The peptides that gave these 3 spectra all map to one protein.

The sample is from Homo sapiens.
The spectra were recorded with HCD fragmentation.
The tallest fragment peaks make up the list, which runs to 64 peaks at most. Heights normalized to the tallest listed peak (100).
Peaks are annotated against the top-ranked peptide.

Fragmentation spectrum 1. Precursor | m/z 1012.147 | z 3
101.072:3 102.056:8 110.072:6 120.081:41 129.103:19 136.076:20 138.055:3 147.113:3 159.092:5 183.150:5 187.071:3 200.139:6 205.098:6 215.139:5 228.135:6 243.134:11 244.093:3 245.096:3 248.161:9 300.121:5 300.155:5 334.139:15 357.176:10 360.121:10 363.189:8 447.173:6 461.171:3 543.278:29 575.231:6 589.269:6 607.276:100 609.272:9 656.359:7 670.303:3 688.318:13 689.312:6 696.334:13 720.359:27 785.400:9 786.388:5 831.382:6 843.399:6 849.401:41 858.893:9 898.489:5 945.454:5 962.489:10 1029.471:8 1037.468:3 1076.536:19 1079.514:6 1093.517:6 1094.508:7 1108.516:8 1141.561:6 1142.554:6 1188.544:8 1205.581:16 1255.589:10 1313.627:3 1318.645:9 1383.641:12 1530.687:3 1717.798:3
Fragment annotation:
* 147.113 = y1
* 248.161 = y2
* 363.189 = y3
* 607.276 = y5
* 720.359 = y6
* 849.401 = y7
* 962.489 = y8
* 1076.536 = y9
* 1205.581 = y10
* 1318.645 = y11
* 447.173 = b4
* 575.231 = b5
* 688.318 = b6
* 945.454 = b8
* 1108.516 = b9
* 1255.589 = b10
* 1383.641 = b12
* 858.893 = b15^2
* 1093.517 = b19^2
* 129.103 = y1-18
* 543.278 = y5-64
* 589.269 = y5-18
* 656.359 = y6-64
* 785.400 = y7-64
* 831.382 = y7-18
* 898.489 = y8-64
* 1188.544 = y10-17
* 300.121 = b3-18
* 670.303 = b6-18
* 187.071 = int. GE
* 200.139 = int. NI-28
* 205.098 = int. FG
* 215.139 = int. EI-28
* 228.135 = int. NI
* 243.134 = int. EI
* 244.093 = int. EN
* 245.096 = int. PM[Oxidation]
* 300.155 = int. GEI
* 334.139 = int. FGE
* 357.176 = int. IEN
* 360.121 = int. PM[Oxidation]D
* 461.171 = int. PM[Oxidation]DT
* 101.072 = immonium Q
* 102.056 = immonium E
* 120.081 = immonium F
* 136.076 = immonium Y
Best candidate: TSEEQIKEYFGAFGEIENIELPM[Oxidation]DTK
Est. probability: 0.99
Other possibilities: none close

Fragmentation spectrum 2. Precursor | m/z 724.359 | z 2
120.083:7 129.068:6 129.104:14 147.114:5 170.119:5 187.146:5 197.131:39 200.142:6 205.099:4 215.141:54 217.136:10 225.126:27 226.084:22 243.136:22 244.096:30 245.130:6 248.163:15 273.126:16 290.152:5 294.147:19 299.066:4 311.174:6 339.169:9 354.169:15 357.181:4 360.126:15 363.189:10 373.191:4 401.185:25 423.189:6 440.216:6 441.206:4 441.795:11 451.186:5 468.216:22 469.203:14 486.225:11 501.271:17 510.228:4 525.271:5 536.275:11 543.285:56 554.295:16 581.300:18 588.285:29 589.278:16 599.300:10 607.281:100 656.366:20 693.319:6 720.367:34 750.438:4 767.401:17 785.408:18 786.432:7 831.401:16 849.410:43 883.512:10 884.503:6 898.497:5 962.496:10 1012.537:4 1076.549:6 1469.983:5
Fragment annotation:
* 147.114 = y1
* 248.163 = y2
* 363.189 = y3
* 510.228 = y4
* 607.281 = y5
* 720.367 = y6
* 849.410 = y7
* 962.496 = y8
* 1076.549 = y9
* 243.136 = b2
* 486.225 = b4
* 129.104 = y1-18
* 543.285 = y5-64
* 656.366 = y6-64
* 785.408 = y7-64
* 831.401 = y7-18
* 898.497 = y8-64
* 1012.537 = y9-64
* 225.126 = b2-18
* 354.169 = b3-18
* 468.216 = b4-18
* 581.300 = b5-18
* 215.141 = a2
* 226.084 = int. EN-18
* 244.096 = int. EN
* 339.169 = int. IEN-18
* 357.181 = int. IEN
* 360.126 = int. PM[Oxidation]D
Best candidate: EIENIELPM[Oxidation]DTK
Est. probability: 0.99
Other possibilities: none close

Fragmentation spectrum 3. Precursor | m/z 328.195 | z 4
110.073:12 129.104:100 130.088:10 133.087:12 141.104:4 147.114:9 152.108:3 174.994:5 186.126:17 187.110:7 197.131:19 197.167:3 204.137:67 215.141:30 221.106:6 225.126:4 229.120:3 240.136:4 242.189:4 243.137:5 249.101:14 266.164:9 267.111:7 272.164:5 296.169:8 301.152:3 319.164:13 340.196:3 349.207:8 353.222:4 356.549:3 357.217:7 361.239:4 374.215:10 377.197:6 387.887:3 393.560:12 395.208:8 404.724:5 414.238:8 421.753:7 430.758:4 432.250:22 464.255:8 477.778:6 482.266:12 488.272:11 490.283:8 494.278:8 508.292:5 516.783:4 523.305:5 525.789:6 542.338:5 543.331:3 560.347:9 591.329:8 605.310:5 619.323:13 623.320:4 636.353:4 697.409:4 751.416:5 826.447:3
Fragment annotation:
* 147.114 = y1
* 204.137 = y2
* 319.164 = y3
* 432.250 = y4
* 560.347 = y5
* 697.409 = y6
* 349.207 = y6^2
* 826.447 = y7
* 477.778 = y8^2
* 356.549 = y9^3
* 243.137 = b2
* 129.104 = y1-18
* 130.088 = y1-17
* 186.126 = y2-18
* 187.110 = y2-17
* 301.152 = y3-18
* 414.238 = y4-18
* 542.338 = y5-18
* 272.164 = y5-17^2
* 404.724 = y7-18^2
* 225.126 = b2-18
* 430.758 = b7-18^2
* 215.141 = a2
* 357.217 = int. KLD
* 377.197 = int. KEH-18
* 395.208 = int. KEH
* 494.278 = int. HKLD
* 508.292 = int. LKEH
* 523.305 = int. KEHK
* 110.073 = immonium H
Best candidate: LELKEHKLDGK
Est. probability: 0.99
Other possibilities: none close

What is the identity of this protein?
Heterogeneous nuclear ribonucleoprotein D-like (HNRNPDL, O14979).

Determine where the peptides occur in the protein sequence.
LELKEHKLDGK (206-216), TSEEQIKEYFGAFGEIENIELPMDTK (244-269), EIENIELPMDTK (258-269).

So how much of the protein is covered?
Coverage: 37 of 420 residues, 9%.